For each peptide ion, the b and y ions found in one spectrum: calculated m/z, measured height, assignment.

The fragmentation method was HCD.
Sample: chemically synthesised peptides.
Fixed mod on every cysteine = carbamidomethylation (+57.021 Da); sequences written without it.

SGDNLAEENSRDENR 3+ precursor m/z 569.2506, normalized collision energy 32
610.269  1000 y10²⁺ / 574.750  260 y9²⁺ /
666.811  230 y11²⁺ / 723.832  190 y12²⁺ /
510.229  140 y8²⁺ / 781.346  130 y13²⁺ /
145.061  90 b2 / 260.088  70 b3 /
418.204  60 y3 / 445.707  60 y7²⁺ /
809.856  60 y14²⁺ / 175.119  50 y1 /
289.162  50 y2 / 374.131  50 b4 /
487.215  40 b5 / 533.231  30 y4

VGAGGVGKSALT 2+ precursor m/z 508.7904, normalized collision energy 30
157.097  1000 b2 / 120.066  780 y1 /
576.335  770 y6 / 784.431  600 b10 /
789.446  540 y9 / 917.505  530 y11 /
342.177  400 b5 / 228.134  370 b3 /
897.515  270 b11 / 732.425  240 y8 /
233.150  230 y2 / 860.484  220 y10 /
441.246  210 b6 / 285.156  170 b4 /
675.404  170 y7 / 392.719  70 b10²⁺ /
713.394  70 b9 / 519.314  60 y5 /
626.362  60 b8 / 449.261  40 b11²⁺ /
391.219  30 y4 / 395.227  30 y9²⁺ /
430.745  30 y10²⁺ / 338.205  20 y7²⁺ /
459.256  20 y11²⁺ / 498.267  20 b7

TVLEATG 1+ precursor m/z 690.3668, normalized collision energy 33
201.123  1000 b2 / 314.207  410 b3 /
443.250  270 b4 / 177.087  210 y2 /
248.124  90 y3 / 514.287  80 b5 /
377.167  40 y4 / 490.251  30 y5